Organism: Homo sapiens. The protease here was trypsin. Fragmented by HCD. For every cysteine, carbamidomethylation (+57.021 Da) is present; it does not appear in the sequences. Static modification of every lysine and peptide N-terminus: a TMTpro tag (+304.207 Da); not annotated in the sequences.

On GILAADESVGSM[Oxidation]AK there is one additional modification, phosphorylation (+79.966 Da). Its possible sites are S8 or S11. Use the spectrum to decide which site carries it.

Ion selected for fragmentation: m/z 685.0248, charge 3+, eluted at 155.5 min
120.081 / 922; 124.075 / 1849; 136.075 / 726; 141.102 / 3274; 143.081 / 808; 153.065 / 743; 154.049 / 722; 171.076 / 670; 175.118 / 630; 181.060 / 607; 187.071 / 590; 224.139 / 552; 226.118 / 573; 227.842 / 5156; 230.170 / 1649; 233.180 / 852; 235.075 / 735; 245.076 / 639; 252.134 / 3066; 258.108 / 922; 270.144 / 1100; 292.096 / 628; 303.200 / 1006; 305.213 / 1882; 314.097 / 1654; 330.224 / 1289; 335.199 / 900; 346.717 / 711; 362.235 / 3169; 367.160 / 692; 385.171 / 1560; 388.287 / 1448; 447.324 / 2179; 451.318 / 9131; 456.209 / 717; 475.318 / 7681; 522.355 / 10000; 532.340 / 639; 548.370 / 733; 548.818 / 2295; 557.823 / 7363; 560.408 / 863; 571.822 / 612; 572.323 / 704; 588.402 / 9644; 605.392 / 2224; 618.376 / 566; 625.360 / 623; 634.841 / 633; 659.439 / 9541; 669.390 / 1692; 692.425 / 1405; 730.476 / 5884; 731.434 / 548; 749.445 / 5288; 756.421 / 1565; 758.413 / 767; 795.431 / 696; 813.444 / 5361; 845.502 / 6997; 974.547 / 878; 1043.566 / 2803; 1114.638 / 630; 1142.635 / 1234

The peptide is GILAADES[Phospho]VGSM[Oxidation]AK; the site is S8. Putting the modification on S8 matches y4 at 756.421 and y5 at 813.444; putting it on S11 does not.

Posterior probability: 0.99
Peak labels: 522.355: y2; 588.402: b3; 659.439: b4; 451.318: y1; 475.318: b2; 845.502: b6; 730.476: b5; 813.444: y5; 749.445: y5-CH4SO; 362.235: b1; 1043.566: b8-H3PO4; 605.392: y3-CH4SO; 447.324: a2; 305.213: intact tag; 669.390: y3; 756.421: y4; 692.425: y4-CH4SO; 1142.635: b9-H3PO4; 303.200: y3-CH4SO^2; 258.108: internal AAD; 335.199: y3^2; 974.547: b7; 560.408: a3; 143.081: internal AA; 235.075: internal SM[Oxidation]; 795.431: y5-H2O; 245.076: internal DE; 292.096: internal GSM[Oxidation]; 187.071: internal AD